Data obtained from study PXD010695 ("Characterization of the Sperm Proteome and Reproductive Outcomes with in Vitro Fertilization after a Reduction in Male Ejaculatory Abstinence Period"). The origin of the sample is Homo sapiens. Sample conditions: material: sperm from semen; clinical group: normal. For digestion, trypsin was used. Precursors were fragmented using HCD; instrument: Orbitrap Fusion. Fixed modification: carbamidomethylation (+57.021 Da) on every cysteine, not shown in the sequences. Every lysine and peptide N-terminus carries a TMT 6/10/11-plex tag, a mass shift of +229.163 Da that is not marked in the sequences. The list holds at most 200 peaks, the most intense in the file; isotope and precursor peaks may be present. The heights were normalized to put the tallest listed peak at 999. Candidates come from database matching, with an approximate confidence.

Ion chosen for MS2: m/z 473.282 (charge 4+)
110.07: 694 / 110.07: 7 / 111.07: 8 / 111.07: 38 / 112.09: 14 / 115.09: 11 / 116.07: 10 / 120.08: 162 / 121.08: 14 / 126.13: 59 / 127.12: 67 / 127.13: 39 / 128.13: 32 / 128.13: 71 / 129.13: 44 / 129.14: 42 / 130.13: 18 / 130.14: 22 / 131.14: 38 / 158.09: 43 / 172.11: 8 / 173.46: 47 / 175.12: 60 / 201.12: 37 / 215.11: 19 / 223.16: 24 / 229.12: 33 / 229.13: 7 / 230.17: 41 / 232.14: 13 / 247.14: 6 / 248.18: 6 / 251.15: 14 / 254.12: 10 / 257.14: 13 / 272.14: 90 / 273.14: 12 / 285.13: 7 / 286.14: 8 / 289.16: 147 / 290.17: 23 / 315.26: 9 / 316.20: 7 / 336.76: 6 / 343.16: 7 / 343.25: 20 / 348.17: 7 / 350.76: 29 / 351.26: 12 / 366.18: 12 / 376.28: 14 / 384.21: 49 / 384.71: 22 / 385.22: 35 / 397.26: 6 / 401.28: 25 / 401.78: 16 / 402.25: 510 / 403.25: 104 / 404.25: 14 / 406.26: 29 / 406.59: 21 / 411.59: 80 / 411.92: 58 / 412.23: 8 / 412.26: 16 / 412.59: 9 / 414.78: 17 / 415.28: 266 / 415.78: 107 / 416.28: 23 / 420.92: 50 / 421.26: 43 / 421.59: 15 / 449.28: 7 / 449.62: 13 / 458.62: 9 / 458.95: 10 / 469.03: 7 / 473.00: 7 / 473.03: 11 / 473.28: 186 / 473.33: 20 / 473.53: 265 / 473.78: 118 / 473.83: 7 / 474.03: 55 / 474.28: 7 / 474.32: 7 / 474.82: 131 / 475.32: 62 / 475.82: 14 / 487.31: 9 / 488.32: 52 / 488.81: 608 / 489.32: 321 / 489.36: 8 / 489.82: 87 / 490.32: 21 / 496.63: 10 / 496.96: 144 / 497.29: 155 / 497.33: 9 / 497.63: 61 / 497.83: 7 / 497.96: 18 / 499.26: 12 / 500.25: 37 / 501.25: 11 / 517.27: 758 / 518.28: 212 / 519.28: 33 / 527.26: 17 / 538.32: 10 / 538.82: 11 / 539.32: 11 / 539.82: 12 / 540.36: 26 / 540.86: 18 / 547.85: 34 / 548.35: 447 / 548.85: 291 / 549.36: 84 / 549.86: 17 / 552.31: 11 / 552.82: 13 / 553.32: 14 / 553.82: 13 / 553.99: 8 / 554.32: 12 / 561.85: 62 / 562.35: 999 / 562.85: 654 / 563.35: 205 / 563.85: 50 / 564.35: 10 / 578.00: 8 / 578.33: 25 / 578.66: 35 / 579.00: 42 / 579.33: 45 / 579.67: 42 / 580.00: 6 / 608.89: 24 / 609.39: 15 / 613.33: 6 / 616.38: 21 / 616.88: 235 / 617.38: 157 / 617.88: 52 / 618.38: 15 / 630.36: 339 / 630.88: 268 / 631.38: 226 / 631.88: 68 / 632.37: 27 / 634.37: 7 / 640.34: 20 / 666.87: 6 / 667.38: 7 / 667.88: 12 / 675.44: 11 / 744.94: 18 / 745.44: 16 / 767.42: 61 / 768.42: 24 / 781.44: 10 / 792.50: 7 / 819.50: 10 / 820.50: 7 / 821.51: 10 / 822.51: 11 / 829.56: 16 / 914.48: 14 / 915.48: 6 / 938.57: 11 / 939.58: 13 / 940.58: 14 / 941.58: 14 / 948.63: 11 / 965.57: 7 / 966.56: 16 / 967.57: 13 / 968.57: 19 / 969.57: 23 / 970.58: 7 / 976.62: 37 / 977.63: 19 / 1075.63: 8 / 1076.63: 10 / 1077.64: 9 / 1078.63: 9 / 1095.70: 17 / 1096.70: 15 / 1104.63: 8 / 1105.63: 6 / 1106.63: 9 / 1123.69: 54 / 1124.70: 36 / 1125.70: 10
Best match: IKEFFHIDIGGR
P(correct): 99%
Molecular formula: C83[13C]8H142N20[15N]2O21
Monoisotopic mass: 1889.0929 Da
Bonds covered: 11 of 11
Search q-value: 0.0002
Organism: Homo sapiens
Precursor neutral mass: 1889.099 Da
Order taken from the database: none
Fragment ions:
- 110.07: imm. H
- 111.07: imm. H isotope
- 112.09: imm. R-NH3
- 120.08: imm. F
- 121.08: imm. F isotope
- 126.13: reporter ion
- 127.12: reporter ion
- 127.13: reporter ion
- 128.13: reporter ion
- 128.13: reporter ion
- 129.13: reporter ion
- 129.14: reporter ion
- 130.13: reporter ion
- 130.14: reporter ion
- 131.14: reporter ion
- 158.09: y1-NH3
- 175.12: y1
- 201.12: int ID-CO
- 215.11: y2-NH3
- 223.16: int HI-CO
- 229.12: int ID
- 230.17: cleaved tag
- 232.14: y2
- 251.15: int HI
- 257.14: int FH-CO
- 272.14: y3-NH3
- 273.14: y3-NH3 isotope
- 285.13: int FH
- 286.14: int DIG
- 289.16: y3
- 290.17: y3 isotope
- 315.26: a1
- 343.16: int DIGG
- 343.25: b1
- 350.76: b2(2+)
- 351.26: b2(2+) isotope
- 366.18: int HID
- 384.21: y7(2+)
- 384.71: y7(2+) isotope
- 402.25: y4
- 403.25: y4 isotope
- 404.25: y4 2nd isotope
- 415.28: b3(2+)
- 415.78: b3(2+) isotope
- 416.28: b3(2+) 2nd isotope
- 420.92: b6(3+)
- 421.26: b6(3+) isotope
- 421.59: b6(3+) 2nd isotope
- 458.62: b7(3+)
- 458.95: b7(3+) isotope
- 469.03: precursor-NH3(4+)
- 473.28: precursor(4+)
- 473.53: precursor(4+) isotope
- 473.78: precursor(4+) 2nd isotope
- 474.03: precursor(4+) 3rd isotope
- 487.31: int KE
- 488.81: b4(2+)
- 489.32: b4(2+) isotope
- 489.82: b4(2+) 2nd isotope
- 490.32: b4(2+) 3rd isotope
- 496.96: b8(3+)
- 497.29: b8(3+) isotope
- 497.63: b8(3+) 2nd isotope
- 497.96: b8(3+) 3rd isotope
- 499.26: y5-H2O
- 500.25: y5-NH3
- 501.25: y5-NH3 isotope
- 517.27: y5
- 518.28: y5 isotope
- 519.28: y5 2nd isotope
- 562.35: b5(2+)
- 562.85: b5(2+) isotope
- 563.35: b5(2+) 2nd isotope
- 563.85: b5(2+) 3rd isotope
- 613.33: y6-NH3
- 630.36: y6
- 630.88: b6(2+)
- 631.38: b6(2+) isotope
- 631.88: b6(2+) 2nd isotope
- 634.37: int KEF
- 744.94: b8(2+)
- 745.44: b8(2+) isotope
- 767.42: y7
- 768.42: y7 isotope
- 781.44: int KEFF
- 829.56: b3
- 914.48: y8
- 915.48: y8 isotope
- 948.63: a4
- 976.62: b4
- 977.63: b4 isotope
- 1095.70: a5
- 1096.70: a5 isotope
- 1123.69: b5
- 1124.70: b5 isotope
- 1125.70: b5 2nd isotope